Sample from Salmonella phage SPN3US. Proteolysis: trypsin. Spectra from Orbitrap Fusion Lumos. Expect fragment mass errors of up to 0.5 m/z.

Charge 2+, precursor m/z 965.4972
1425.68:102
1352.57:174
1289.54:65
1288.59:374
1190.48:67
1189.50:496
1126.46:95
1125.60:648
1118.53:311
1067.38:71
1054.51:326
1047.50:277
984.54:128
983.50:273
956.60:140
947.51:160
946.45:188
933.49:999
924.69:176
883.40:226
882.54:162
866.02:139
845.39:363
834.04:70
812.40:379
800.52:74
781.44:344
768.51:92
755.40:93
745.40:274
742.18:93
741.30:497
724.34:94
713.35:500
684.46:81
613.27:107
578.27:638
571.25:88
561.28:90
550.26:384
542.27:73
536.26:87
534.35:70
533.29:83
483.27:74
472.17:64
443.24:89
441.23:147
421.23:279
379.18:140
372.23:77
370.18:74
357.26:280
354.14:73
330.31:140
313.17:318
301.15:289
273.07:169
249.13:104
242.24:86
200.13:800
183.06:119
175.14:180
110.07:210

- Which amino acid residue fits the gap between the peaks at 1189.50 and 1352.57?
  The peaks are 163.07 apart, matching tyrosine (Y) with residue mass 163.06.

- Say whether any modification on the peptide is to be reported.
  Yes, specifically oxidation on M15.

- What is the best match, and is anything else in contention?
  AQLQHYAATTPIVDM(ox)VR
Match confidence: firm

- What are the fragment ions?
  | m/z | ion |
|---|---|
| 110.07 | imm(H) |
| 175.14 | y1 |
| 183.06 | b2-NH3 |
| 200.13 | b2 |
| 313.17 | b3 |
| 421.23 | y3 |
| 441.23 | b4 |
| 536.26 | y4 |
| 550.26 | a5 |
| 561.28 | b5-NH3 |
| 578.27 | b5 |
| 713.35 | a6 |
| 724.34 | b6-NH3 |
| 741.30 | b6 |
| 742.18 | b6 M+1 |
| 745.40 | y13^2 |
| 755.40 | b14^2 |
| 800.52 | y14-H2O^2 |
| 812.40 | b7 |
| 845.39 | y7 |
| 866.02 | y15^2 |
| 883.40 | b8 |
| 946.45 | y8 |
| 956.60 | parent-H2O^2 |
| 1047.50 | y9 |
| 1067.38 | b10-H2O |
| 1118.53 | y10 |
| 1189.50 | y11 |
| 1190.48 | y11 M+1 |
| 1352.57 | y12 |